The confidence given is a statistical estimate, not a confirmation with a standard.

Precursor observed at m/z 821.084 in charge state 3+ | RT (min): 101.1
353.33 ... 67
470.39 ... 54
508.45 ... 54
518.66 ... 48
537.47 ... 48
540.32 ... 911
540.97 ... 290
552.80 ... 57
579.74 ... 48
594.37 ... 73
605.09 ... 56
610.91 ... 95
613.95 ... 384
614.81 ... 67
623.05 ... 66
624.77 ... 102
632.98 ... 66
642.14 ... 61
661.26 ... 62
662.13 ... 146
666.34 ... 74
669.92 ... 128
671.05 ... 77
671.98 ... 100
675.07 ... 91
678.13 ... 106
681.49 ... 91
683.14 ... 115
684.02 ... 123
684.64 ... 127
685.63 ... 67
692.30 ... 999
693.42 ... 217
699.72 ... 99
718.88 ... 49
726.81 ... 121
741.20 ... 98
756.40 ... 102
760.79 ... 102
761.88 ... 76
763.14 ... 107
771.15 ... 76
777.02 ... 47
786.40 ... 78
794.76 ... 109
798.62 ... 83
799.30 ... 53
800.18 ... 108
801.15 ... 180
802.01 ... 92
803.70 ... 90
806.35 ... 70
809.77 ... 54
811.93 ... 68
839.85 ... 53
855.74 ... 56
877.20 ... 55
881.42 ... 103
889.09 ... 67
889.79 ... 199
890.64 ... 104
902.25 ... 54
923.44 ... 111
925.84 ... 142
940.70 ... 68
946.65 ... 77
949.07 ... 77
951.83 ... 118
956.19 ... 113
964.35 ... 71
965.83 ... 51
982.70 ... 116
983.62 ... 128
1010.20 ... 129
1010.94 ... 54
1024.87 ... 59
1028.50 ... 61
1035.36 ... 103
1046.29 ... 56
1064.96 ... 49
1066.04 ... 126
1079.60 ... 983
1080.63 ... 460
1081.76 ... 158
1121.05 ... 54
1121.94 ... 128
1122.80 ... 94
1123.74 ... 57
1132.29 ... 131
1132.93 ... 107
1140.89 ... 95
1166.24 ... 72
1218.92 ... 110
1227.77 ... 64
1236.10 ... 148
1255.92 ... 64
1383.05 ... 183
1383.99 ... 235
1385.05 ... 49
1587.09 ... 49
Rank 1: VVDEKLPGLLGNFPGPFEEEM(+15.99)K (95%)
Modifications: oxidation on M21
Bonds covered: 11 of 21
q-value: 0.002
Order not fixed by the main ion series: D3-E4, K5-L6, P7-L9, P16-F17, E18-K22
Fragment ions:
* 692.30 = b13^2
* 1079.60 = y9
* 540.32 = y9^2
* 1080.63 = y9 M+1
* 613.95 = y10^2
* 889.79 = y16^2
* 1383.05 = b13
* 1236.10 = b12
* 662.13 = y11-H2O^2
* 925.84 = y7
* 1132.29 = y20^2
* 1010.20 = y18^2
* 1121.94 = b11
* 684.64 = b6
* 951.83 = b9
* 982.70 = y8
* 683.14 = b13-H2O^2
* 699.72 = y12^2
* 1122.80 = b11 M+1
* 681.49 = y5
* 803.70 = y14-H2O^2
* 685.63 = b6 M+1
* 1064.96 = b10

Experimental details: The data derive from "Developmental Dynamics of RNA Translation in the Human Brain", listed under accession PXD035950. Material from Homo sapiens was analysed. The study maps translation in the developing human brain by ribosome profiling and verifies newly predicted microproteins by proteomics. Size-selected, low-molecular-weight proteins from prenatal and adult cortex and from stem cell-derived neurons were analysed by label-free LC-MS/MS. Sample conditions: material: neurons. The protein sample was treated with trypsin for digestion. MS instrument: LTQ Orbitrap Velos | fragmentation: CID. Fragment masses are of low resolution, good to about 0.5 m/z.